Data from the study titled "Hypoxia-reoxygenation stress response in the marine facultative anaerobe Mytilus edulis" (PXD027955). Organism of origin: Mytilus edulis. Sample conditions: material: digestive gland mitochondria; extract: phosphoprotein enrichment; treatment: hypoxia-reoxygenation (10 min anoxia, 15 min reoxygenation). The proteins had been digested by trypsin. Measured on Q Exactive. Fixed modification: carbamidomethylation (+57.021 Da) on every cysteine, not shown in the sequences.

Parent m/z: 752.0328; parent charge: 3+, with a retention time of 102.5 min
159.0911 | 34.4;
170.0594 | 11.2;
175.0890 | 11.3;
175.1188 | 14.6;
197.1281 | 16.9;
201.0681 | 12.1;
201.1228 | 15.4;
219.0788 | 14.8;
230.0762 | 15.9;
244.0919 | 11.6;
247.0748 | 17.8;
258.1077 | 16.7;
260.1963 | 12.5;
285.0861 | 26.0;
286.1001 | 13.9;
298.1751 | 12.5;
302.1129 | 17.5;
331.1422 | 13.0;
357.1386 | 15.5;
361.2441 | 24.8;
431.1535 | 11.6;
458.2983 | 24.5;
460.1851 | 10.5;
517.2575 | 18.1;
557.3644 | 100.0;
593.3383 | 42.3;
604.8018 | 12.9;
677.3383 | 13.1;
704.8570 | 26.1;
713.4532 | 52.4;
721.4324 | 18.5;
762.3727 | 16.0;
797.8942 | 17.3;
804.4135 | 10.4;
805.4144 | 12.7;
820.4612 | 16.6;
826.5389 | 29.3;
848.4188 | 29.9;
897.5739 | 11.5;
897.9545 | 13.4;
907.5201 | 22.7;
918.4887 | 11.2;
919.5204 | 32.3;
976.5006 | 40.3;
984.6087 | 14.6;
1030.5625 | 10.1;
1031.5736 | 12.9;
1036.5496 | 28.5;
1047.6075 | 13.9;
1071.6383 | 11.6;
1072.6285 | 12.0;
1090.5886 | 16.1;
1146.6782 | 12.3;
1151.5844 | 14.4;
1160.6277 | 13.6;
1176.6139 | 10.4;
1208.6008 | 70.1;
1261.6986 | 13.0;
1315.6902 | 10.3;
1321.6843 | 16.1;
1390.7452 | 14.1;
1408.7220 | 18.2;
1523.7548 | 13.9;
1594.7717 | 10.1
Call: MAQEVTADSLGDEWKGYVVR (prob. 99%)
Theoretical neutral mass: 2253.0736 Da; Matched intensity: 37%; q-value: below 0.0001; From protein: 40S ribosomal protein S6 (MEDL_10260, A0A8S3QFE6); Observed mass: 2253.077 Da; Order not shown by the fragments: M1-Q3, G16-V19
Annotation:
m/z 175.1188: y1+
m/z 593.3383: y5+
m/z 721.4324: y6+
m/z 907.5201: y7+
m/z 1036.5496: y8+
m/z 1151.5844: y9+
m/z 1208.6008: y10+
m/z 604.8018: y10++
m/z 1321.6843: y11+
m/z 1408.7220: y12+
m/z 704.8570: y12++
m/z 1523.7548: y13+
m/z 762.3727: y13++
m/z 1594.7717: y14+
m/z 797.8942: y14++
m/z 848.4188: y15++
m/z 897.9545: y16++
m/z 331.1422: b3+
m/z 460.1851: b4+
m/z 175.0890: a2+
m/z 431.1535: int(DEW)
m/z 159.0911: imm. W